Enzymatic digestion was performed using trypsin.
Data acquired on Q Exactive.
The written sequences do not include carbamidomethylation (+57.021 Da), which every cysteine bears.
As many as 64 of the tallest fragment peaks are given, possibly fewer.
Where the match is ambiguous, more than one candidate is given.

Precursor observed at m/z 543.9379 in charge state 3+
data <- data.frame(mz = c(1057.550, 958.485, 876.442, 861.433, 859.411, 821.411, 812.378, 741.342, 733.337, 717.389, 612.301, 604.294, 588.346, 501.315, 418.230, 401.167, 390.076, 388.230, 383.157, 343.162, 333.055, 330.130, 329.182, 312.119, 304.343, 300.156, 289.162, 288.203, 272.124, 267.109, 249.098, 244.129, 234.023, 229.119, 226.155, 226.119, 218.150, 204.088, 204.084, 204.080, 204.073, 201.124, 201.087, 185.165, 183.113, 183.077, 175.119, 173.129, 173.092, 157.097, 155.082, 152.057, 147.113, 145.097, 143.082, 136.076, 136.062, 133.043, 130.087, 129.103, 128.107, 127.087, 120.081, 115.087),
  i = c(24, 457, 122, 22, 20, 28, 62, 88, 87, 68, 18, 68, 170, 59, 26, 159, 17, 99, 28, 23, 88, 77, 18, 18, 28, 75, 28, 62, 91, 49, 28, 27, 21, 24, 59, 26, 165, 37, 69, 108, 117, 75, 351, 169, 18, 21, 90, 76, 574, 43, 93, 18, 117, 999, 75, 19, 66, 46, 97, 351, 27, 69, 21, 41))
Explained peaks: 147.113 y1, 218.150 y2, 418.230 y4, 604.294 y6, 733.337 y7, 861.433 y8, 958.485 y9, 1057.550 y10, 173.092 b2, 244.129 b3, 129.103 y1-18, 130.087 y1-17, 201.124 y2-17, 329.182 y3-18, 155.082 b2-18, 226.119 b3-18, 145.097 a2, 115.087 AA-28 internal, 143.082 AA internal, 183.077 AE-18 internal, 201.087 AE internal, 226.155 PK internal, 229.119 EV internal, 272.124 AAE internal, 300.156 AEV internal, 312.119 EAE-18 internal, 330.130 EAE internal, 343.162 AAEA internal, 401.167 AEAE internal, 612.301 PKEGEA internal
Candidates, best first:
#1 TAAEAEVPKEGEAEAK: 99%
Modified residues: none
Formula: C68H112N18O28
Precursor mass error: +1.5 ppm
Explained intensity: 67%
Bond coverage: 10 of 15
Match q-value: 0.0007
Residues whose order the peaks leave open: T1-A2, E4-E6, G11-E12, A13-E14